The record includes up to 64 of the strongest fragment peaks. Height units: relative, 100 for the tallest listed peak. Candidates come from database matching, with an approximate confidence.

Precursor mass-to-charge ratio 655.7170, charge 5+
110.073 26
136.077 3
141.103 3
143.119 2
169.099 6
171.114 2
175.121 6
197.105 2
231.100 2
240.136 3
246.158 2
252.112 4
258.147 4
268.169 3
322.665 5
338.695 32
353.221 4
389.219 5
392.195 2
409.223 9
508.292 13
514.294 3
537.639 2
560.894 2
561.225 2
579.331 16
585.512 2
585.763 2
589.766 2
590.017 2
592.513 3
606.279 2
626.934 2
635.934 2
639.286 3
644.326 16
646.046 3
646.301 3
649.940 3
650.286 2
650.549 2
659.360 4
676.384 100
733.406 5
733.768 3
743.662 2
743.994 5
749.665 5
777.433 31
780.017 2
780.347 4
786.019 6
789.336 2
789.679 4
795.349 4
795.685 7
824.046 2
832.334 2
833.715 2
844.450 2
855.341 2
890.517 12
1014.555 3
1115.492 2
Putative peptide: YPPSAEYPDLRKHNNC[+57.0215]M[+15.9949]ASHLTPAVYAR
P(correct): 0.90
Formula: C143H216N42O43S2
Calculated monoisotopic mass: 3273.5448 Da
Precursor mass error: +1.2 ppm
Explained intensity: 67%
Taxon: Homo sapiens
Observed mass: 3273.549 Da
Peaks accounted for:
110.073,immonium H
136.077,immonium Y
141.103,int PA-CO
143.119,int AV-CO
169.099,int PA
171.114,int AV
175.121,y1
246.158,y2
252.112,int HN
268.169,int PAV
338.695,y6++
389.219,y7++
392.195,y3-NH3
409.223,y3
508.292,y4
514.294,y9++
579.331,y5
659.360,y6-NH3
676.384,y6
777.433,y7
890.517,y8

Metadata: This sample is of Homo sapiens origin. The fragmentation method was HCD.